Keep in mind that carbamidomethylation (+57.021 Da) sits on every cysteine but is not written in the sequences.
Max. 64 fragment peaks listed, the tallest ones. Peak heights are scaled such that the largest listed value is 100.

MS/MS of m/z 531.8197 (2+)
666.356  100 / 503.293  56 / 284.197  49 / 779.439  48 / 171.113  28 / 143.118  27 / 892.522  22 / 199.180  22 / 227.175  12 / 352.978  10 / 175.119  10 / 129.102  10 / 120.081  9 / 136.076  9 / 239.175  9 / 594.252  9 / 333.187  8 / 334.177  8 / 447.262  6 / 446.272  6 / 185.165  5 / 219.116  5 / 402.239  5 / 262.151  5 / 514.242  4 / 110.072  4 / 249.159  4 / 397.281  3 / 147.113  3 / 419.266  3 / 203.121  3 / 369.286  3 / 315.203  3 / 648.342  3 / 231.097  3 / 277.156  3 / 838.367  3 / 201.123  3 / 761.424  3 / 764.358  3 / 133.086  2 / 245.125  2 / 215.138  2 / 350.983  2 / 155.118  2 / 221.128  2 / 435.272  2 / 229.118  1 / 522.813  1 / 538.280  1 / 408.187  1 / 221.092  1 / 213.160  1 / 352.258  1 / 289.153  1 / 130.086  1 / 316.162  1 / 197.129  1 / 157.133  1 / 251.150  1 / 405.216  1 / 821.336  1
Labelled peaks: 136.08: imm(Y) | 143.12: a2 | 171.11: b2 | 175.12: y1 | 199.18: internal IL-CO | 221.09: internal YG | 227.18: internal IL | 245.13: y2-NH3 | 249.16: internal LY-CO | 262.15: y2 | 277.16: internal LY | 284.20: b3 | 316.16: y3-NH3 | 333.19: y3 | 334.18: internal LYG | 369.29: a4 | 397.28: b4 | 405.22: internal YGLA | 446.27: y4 | 447.26: internal LLYG | 503.29: y5 | 522.81: p-H2O 2+ | 648.34: y6-H2O | 666.36: y6 | 761.42: y7-H2O | 779.44: y7 | 892.52: y8
First choice: GILLYGLASR
Match probability: 99%
Modified residues: none
Elemental formula: C49H83N13O13
Theoretical neutral mass: 1061.6233 Da
Precursor mass error: +1.4 ppm
Protein match: Glutamine--tRNA ligase (QARS1, P47897)
Protein's organism: Homo sapiens
Precursor neutral mass: 1061.625 Da
Residues the ladder does not order: G1-I2

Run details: Organism(s): Homo sapiens. These are HCD spectra.